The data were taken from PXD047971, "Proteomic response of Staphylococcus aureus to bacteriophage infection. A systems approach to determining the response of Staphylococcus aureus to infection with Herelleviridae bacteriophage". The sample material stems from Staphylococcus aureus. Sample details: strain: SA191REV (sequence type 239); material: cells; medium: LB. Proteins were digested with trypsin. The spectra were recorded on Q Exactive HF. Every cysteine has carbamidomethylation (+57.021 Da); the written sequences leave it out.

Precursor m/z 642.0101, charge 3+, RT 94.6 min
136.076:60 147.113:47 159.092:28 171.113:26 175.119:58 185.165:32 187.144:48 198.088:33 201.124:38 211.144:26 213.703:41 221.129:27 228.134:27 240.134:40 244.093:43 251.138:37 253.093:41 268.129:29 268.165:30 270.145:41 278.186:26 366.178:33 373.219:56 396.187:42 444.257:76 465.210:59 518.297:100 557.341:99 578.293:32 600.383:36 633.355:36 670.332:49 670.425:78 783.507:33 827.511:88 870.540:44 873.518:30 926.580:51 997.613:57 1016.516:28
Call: QHIYQPLIDQLLAEDK
Chance of being right: 0.60
Alternatives: none of these, probability 0.40
Peak assignments: 147.113 = y1 | 670.332 = b5 | 136.076 = immonium Y
Looks chimeric with: STVAVNLAVALAR (2+, m/z 642.88): 175.119 = y1 | 600.383 = y6 | 827.511 = y8 | 926.580 = y9 | 997.613 = y10